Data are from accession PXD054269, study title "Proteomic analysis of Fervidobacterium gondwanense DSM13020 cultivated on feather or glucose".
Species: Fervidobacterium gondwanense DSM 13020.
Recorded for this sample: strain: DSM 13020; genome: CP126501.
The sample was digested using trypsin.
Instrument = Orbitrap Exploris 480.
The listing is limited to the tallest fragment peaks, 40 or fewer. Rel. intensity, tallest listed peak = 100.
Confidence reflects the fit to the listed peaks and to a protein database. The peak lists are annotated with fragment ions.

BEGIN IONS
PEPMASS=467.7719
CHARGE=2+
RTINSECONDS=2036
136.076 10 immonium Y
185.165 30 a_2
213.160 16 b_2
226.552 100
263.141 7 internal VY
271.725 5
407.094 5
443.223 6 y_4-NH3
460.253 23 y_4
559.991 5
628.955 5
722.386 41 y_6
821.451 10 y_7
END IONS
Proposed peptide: IVYVPSTR (prob. 0.85); else none of these (prob. 0.15)
Modifications: none
Formula: C43H71N11O12
Monoisotopic mass: 933.5284 Da
Explained intensity: 54%
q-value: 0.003
Protein: FlgD Ig-like domain-containing protein (SAMN02745226_00259, A0A1M7RWA9)
Protein positions: 112-119
Organism: Fervidobacterium gondwanense
Order not fixed by the main ion series: Y3-V4, P5-R8